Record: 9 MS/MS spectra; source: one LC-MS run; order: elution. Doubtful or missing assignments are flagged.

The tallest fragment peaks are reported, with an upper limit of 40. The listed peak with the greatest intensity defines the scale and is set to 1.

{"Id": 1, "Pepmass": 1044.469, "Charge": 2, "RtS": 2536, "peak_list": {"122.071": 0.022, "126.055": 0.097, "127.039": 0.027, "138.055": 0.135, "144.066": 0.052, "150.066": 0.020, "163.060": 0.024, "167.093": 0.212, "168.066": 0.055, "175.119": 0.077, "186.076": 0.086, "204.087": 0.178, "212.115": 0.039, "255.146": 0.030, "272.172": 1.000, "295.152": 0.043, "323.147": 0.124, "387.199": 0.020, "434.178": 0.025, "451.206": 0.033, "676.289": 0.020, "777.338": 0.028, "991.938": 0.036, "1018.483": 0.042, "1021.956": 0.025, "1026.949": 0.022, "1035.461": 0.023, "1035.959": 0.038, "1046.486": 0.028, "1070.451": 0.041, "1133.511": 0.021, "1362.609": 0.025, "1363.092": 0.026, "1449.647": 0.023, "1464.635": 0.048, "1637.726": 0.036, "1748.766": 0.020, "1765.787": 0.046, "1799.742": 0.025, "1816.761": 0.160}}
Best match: [+57.0215]-HQQSTSTQDQLTSSDDPR [possible] / H[+57.0215]QQSTSTQDQLTSSDDPR [unlikely]
Peaks accounted for (first sequence):
272.172	y2
167.093	a1
1816.761	b16
323.147	b2
175.119	y1
1765.787	y16
295.152	a2
1018.483	y9
1070.451	b9
1035.959	precursor-NH3^2
1637.726	y15
451.206	b3
255.146	y2-NH3
777.338	y7
1799.742	b16-NH3
434.178	b3-NH3
1362.609	y12
1449.647	y13
1035.461	precursor-H2O^2
1133.511	y10
676.289	y6
1748.766	y16-NH3
387.199	y3

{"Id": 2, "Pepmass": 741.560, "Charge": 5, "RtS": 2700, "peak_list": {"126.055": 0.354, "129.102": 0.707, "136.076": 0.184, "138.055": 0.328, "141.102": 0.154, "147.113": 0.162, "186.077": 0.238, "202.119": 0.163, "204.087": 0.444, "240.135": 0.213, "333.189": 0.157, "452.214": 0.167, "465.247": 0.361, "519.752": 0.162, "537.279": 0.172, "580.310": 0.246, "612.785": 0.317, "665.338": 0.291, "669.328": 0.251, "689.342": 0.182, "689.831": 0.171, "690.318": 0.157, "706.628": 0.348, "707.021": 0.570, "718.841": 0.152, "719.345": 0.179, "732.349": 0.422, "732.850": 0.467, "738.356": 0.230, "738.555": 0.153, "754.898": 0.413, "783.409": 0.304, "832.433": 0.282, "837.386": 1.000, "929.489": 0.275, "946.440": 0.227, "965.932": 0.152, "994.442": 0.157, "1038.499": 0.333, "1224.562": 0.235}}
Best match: no reliable match

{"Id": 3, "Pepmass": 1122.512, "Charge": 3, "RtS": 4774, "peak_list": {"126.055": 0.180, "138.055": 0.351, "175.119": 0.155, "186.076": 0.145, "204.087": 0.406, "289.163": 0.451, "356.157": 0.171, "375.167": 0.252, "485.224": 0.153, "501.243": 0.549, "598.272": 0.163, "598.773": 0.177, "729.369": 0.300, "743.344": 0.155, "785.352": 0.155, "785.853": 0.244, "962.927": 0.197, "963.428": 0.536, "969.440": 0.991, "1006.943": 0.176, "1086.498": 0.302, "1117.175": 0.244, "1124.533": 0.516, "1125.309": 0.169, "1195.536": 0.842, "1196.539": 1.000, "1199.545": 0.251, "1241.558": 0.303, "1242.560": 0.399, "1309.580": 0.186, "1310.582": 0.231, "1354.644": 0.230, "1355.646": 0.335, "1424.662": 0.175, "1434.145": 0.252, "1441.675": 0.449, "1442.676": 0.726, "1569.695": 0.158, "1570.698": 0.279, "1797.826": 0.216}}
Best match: RPPYSQPGN[+0.9840]QDISPGGGSPYNPEPENQPDNR [likely] / RPPYSQPGNQ[+0.9840]DISPGGGSPYNPEPENQPDNR [unlikely]
Peaks accounted for (first sequence):
1196.539	y10 iso1
969.440	y8
1195.536	y10
1442.676	b13 iso1
501.243	y4
289.163	y2
1441.675	b13
1242.560	b11 iso1
1355.646	b12 iso1
1241.558	b11
729.369	b6
1570.698	y13 iso1
375.167	int. PYN
785.853	y13^2 iso1
1310.582	y11 iso1
1354.644	b12
962.927	y18^2
1309.580	y11
598.773	y10^2 iso1
356.157	int. PGGGS
598.272	y10^2
1569.695	y13
175.119	y1
743.344	y6
785.352	y13^2
485.224	y8^2

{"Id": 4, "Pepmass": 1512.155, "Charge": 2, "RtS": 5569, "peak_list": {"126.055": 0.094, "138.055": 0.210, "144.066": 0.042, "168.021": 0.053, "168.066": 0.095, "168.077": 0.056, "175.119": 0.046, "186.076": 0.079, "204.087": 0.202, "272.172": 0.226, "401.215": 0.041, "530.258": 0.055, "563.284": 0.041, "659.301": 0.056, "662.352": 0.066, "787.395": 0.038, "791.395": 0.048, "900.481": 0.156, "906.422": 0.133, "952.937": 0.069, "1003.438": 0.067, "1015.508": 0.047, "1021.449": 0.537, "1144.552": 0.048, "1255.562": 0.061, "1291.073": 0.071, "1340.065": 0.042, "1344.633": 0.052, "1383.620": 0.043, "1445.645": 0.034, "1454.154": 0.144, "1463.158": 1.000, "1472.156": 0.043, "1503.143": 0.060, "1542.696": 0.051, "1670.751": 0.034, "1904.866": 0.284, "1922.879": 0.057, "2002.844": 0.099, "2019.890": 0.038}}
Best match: KTDAFVEDDPHQS[+79.9663]EAEEDLKEEEPR [probable]
Explained intensity: 76%
From protein: Calnexin (A0A8R1WHT7)
Location: 505-529
Peaks accounted for:
1463.158	precursor-H3PO4^2
1021.449	b9
1904.866	y16-H3PO4
272.172	y2
900.481	y7
906.422	b8
2002.844	y16
1291.073	y22-H3PO4^2
952.937	y16-H3PO4^2
1003.438	b9-H2O
662.352	b6
1255.562	b11
1503.143	precursor-H2O^2
659.301	y5
530.258	y4
1344.633	y11
1542.696	y13-H3PO4
791.395	b7
1144.552	y9
1015.508	y8
175.119	y1
1383.620	b12
1340.065	y22^2
401.215	y3
563.284	b5
787.395	y6
2019.890	y17-H3PO4
1670.751	y14-H3PO4

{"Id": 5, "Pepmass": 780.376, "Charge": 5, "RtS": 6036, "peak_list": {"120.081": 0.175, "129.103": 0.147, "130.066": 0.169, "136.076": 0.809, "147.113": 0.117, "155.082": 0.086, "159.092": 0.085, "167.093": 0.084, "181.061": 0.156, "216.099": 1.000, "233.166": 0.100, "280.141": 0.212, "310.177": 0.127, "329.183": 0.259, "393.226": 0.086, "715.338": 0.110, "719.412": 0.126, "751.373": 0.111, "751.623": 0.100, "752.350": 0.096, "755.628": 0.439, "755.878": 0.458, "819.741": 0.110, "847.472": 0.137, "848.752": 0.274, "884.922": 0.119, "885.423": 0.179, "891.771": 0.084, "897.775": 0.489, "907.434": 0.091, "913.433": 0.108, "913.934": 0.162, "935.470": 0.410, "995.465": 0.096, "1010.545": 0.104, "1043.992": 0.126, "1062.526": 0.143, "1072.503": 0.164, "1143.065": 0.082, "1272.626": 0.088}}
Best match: AAHLAAHAQASTSHGAWSPGYGGYASDAH[+57.0215]YGAPAAGLYK [unlikely] / AAHLAAH[+57.0215]AQASTSHGAWSPGYGGYASDAHYGAPAAGLYK [unlikely] / AAHLAAHAQASTSH[+57.0215]GAWSPGYGGYASDAHYGAPAAGLYK [unlikely]
Peaks accounted for (first sequence):
136.076	imm Y
280.141	b3
885.423	y17^2 iso1
913.934	y18^2 iso1
129.103	y1-H2O
847.472	y9
310.177	y2
719.412	y7
884.922	y17^2
147.113	y1
913.433	y18^2
393.226	b4
159.092	imm W

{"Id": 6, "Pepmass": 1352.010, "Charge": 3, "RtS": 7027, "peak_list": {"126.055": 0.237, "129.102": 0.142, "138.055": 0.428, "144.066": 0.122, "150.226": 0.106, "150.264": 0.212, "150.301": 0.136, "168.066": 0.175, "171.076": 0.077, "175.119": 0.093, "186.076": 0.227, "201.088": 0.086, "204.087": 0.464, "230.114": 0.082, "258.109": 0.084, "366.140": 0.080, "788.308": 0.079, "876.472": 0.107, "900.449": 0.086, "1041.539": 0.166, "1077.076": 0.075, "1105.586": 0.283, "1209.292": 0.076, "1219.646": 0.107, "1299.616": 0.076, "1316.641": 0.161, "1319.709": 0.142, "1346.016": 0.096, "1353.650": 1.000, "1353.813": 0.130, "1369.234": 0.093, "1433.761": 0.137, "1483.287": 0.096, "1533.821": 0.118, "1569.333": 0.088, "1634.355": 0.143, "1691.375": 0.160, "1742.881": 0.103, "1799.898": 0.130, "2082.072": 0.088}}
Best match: AENDSGVDEATVEVTVLDKPGKPEGPLEVSDVHAEH[+57.0215]VK [unlikely] / AENDSGVDEATVEVTVLDKPGKPEGPLEVSDVH[+57.0215]AEHVK [unlikely]
Peaks accounted for (first sequence):
1105.586	y20^2
1041.539	y19^2
1691.375	y31^2
1319.709	y24^2
129.102	y1-H2O
1433.761	y26^2
1799.898	y16
1533.821	y28^2
876.472	y7
1219.646	y22^2
1483.287	y27^2
1369.234	y25^2
2082.072	y19
1569.333	y29^2
900.449	y16^2
201.088	b2
788.308	b8

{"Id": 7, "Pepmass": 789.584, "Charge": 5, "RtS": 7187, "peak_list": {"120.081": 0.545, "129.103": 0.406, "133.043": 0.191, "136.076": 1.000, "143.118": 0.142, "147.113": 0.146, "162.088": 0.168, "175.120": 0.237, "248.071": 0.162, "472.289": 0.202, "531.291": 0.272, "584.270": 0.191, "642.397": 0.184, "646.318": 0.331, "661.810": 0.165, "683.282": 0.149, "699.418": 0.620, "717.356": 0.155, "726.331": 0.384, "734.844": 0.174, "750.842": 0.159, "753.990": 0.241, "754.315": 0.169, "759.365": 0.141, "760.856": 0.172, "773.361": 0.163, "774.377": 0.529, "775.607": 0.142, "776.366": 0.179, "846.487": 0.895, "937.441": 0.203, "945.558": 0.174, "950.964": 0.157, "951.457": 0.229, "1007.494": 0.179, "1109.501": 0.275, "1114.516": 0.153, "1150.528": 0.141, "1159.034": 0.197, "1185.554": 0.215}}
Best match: SC[+57.0215]PQVQAPEHSH[+57.0215]HQLHDASLPPAC[+57.0215]EQVFGGISPLR [unlikely] / SC[+57.0215]PQVQAPEHSHH[+57.0215]QLHDASLPPAC[+57.0215]EQVFGGISPLR [unlikely] / SC[+57.0215]PQVQAPEH[+57.0215]SHHQLHDASLPPAC[+57.0215]EQVFGGISPLR [unlikely] / SC[+57.0215]PQVQAPEHSHHQLH[+57.0215]DASLPPAC[+57.0215]EQVFGGISPLR [unlikely]
Peaks accounted for (first sequence):
846.487	y8
699.418	y7
120.081	imm F
175.120	y1
472.289	y4
1159.034	b20^2
133.043	imm C(cam)
642.397	y6
945.558	y9
754.315	b7-NH3
248.071	b2
683.282	b6-NH3
1150.528	b20-NH3^2

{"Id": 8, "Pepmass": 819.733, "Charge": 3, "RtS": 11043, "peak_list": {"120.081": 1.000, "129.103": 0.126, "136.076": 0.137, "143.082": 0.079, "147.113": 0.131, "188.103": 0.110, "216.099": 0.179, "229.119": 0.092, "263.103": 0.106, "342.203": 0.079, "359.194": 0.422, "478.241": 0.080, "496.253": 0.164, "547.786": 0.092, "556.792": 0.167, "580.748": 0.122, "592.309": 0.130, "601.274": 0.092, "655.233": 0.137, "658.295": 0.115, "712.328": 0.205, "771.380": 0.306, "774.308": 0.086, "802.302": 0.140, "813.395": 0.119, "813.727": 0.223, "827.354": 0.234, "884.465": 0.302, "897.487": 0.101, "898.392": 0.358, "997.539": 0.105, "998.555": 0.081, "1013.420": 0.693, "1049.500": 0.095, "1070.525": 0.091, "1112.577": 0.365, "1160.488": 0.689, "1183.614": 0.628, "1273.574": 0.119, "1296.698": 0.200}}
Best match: NTTFHGILLDALFDADSEHPDK at M+1 [confident]
Explained intensity: 90%
From protein: Fatty acid synthase (A0A8R2R2F9)
Location: 1680-1701
Peaks accounted for:
120.081	imm F
1013.420	y9
1160.488	y10
1183.614	b11
359.194	y3
1112.577	b10
898.392	y8
771.380	b7
884.465	b8
827.354	y7
813.727	precursor-NH3^3
712.328	y6
1296.698	b12
216.099	b2
556.792	b10^2
496.253	y4
147.113	y1
592.309	b11^2
129.103	y1-H2O
580.748	y10^2
813.395	precursor-H2O^3
1273.574	y11
658.295	b6
188.103	a2
263.103	int. FD
1049.500	b19^2
547.786	b10-H2O^2
229.119	int. LD
601.274	b5
1070.525	y19^2
478.241	y4-H2O
342.203	int. LLD

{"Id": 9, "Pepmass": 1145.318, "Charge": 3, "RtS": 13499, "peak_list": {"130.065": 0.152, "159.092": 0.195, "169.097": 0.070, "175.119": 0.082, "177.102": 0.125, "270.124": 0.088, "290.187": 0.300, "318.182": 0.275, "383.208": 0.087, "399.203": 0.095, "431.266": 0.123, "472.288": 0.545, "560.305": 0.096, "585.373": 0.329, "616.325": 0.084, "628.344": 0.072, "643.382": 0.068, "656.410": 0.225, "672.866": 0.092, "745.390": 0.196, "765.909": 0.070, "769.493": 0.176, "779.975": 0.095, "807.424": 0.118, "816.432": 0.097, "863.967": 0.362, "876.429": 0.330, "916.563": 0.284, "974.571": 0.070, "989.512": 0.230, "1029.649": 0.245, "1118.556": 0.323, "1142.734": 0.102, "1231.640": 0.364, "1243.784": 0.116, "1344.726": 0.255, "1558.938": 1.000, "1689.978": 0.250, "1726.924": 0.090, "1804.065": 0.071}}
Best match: [+57.0215]-FLLEGQMIELIWTIMPAFTLIFIALPSLR [likely]
Peaks accounted for:
1558.938	y14
472.288	y4
1231.640	b10
876.429	b7
585.373	y5
1118.556	b9
290.187	a2
916.563	y8
318.182	b2
1344.726	b11
1689.978	y15
1029.649	y9
989.512	b8
656.410	y6
745.390	b6
159.092	imm W
769.493	y7
177.102	a1
431.266	b3
1243.784	y11
1142.734	y10
560.305	b4
779.975	y14^2
1726.924	b14-H2O
175.119	y1
169.097	int. PA
643.382	int. PAFTLI

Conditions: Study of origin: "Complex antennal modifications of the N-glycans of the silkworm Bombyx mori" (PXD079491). Taxonomy: Bombyx mori. Experimental condition: extract: HILIC glycopeptide enrichment, trypsin in-solution digest. Peptides were produced with trypsin as the protease. MS/MS on Q Exactive HF, fragmentation by HCD.